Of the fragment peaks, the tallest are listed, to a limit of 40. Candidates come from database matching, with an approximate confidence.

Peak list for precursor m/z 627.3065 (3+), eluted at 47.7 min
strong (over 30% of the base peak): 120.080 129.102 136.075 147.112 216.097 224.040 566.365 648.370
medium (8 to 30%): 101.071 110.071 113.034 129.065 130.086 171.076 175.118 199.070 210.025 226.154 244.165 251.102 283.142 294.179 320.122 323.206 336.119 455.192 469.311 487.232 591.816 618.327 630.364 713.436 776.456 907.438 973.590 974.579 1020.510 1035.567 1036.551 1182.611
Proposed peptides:
1. TNFGDYFGAMKPGTVFK (0.90)
Elemental formula: C88H126N20O24S
Bonds covered: 7 of 16
Precursor neutral mass: 1878.898 Da
Peak annotations:
  101.071 int(GA-CO)
  120.080 imm. F
  129.065 int(GA)
  129.102 y1-H2O
  130.086 y1-NH3
  136.075 imm. Y
  147.112 y1
  199.070 b2-NH3
  216.097 b2
  226.154 int(KP)
  294.179 y2
  320.122 int(FGD)
  336.119 int(GDY)
  591.816 y11^2
  630.364 y6-H2O
  648.370 y6
  776.456 y7
  1035.567 y10
  1182.611 y11

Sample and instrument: Proteolysis: trypsin. Instrument: Q Exactive HF.